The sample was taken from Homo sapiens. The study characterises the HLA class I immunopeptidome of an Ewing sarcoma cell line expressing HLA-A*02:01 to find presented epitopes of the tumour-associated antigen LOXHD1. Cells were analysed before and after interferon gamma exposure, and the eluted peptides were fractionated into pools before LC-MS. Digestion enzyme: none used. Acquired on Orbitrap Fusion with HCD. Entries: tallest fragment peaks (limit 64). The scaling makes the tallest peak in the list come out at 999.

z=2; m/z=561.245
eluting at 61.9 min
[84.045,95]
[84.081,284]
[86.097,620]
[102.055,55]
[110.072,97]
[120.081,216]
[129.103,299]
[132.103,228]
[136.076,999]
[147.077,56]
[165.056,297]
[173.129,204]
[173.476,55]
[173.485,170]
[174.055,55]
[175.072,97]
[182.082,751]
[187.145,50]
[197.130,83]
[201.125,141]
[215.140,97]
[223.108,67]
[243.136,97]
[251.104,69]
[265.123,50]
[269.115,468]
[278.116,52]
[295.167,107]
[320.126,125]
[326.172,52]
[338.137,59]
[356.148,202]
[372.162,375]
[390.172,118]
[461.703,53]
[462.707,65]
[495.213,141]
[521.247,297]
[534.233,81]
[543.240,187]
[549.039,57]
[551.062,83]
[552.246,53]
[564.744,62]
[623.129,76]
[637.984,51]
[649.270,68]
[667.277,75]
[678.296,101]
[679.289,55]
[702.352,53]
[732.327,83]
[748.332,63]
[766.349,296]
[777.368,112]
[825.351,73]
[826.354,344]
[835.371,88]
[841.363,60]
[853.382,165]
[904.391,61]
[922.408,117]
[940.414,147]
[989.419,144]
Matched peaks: 182.082 = y(1)+ +Y, 269.115 = y(2)+ +S, 356.148 = y(3)+ +S, 732.327 = y(7)+, 243.136 = b(2)+ +EL, 390.172 = b(3)+ +M(+15.99), 667.277 = b(6)+ +YGG, 766.349 = b(7)+ +V, 853.382 = b(8)+ +S, 940.414 = b(9)+ +S, 251.104 = y(2)-H2O+, 338.137 = y(3)-H2O+, 326.172 = b(3)-CH4SO+, 372.162 = b(3)-H2O+, 649.270 = b(6)-H2O+, 702.352 = b(7)-CH4SO+, 748.332 = b(7)-H2O+, 835.371 = b(8)-H2O+, 922.408 = b(9)-H2O+, 102.055 = a(1)+, 215.140 = a(2)+, 552.246 = precursor-H2O++, 147.077 = int SS-CO, 175.072 = int SS, 278.116 = int YGG, 84.045 = imm E-H2O, 86.097 = imm L/I, 136.076 = imm Y
Sequence: ELM(+15.99)YGGVSSY
Posterior probability: 0.99
Calculated mass: 1120.4747 Da | Intensity explained: 54% | Backbone bonds with an ion: 6 of 9